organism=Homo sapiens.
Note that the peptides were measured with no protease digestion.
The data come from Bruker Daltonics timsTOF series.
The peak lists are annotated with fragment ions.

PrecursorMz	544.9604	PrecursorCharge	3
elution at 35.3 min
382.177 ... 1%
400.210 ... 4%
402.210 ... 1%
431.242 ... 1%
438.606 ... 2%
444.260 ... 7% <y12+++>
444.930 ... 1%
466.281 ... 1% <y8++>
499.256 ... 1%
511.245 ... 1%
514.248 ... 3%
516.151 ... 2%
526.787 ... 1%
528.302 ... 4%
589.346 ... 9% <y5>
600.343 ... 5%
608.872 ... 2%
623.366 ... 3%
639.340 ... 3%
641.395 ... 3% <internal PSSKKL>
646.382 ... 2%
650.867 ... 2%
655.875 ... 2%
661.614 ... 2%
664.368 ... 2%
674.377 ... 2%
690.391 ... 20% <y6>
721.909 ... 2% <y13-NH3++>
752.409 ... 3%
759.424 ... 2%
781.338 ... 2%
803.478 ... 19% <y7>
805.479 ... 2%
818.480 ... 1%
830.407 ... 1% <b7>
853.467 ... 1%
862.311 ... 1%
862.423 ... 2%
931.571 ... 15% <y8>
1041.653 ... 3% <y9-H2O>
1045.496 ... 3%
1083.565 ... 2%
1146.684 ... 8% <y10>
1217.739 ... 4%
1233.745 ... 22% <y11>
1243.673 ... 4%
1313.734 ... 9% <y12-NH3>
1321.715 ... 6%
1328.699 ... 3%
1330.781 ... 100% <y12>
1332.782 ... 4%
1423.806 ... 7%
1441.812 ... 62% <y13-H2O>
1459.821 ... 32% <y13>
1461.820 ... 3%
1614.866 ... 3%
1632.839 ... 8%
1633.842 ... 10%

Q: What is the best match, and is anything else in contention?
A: [Acetyl]-MEPSSKKLTGRLML (99%)